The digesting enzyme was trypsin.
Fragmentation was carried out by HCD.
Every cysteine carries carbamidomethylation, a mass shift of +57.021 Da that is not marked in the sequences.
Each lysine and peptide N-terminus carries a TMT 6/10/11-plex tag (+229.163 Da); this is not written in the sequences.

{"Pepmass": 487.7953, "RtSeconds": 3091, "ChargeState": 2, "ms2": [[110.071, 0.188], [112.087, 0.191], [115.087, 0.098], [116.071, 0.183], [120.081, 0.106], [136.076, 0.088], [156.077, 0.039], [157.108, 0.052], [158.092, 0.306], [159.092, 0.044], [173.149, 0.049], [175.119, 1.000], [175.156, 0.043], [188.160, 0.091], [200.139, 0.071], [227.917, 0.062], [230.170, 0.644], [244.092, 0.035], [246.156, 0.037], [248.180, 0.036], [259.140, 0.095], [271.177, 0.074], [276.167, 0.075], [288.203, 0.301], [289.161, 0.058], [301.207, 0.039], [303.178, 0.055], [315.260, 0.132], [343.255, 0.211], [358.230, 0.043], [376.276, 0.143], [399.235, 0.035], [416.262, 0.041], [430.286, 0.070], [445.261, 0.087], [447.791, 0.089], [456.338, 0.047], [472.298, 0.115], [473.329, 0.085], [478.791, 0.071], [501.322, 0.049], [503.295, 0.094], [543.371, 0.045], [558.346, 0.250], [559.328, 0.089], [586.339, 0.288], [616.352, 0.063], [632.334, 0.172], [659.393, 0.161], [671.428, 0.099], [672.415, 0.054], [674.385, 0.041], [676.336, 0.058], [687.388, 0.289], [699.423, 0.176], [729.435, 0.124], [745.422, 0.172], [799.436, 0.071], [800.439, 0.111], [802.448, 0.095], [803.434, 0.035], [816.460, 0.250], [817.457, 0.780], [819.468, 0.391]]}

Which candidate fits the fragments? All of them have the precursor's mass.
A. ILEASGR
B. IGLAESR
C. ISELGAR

C, sequence ISELGAR. Matching b and y ions: 4 for A, 3 for B and 10 for C.

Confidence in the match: 85%
Also possible: LSEAGLR 10%
Peak identities, taking the likeliest candidate:
ion	m/z
imm(R-NH3)	112.087
y_1-H2O	157.108
y_1-NH3	158.092
y_1	175.119
cleaved tag	230.170
y_2	246.156
y_3	303.178
a_1	315.260
b_1	343.255
y_4-NH3	399.235
y_4	416.262
b_2	430.286
prec-H2O²⁺	478.791
b_3	559.328
y_6	632.334
b_4	672.415
b_5	729.435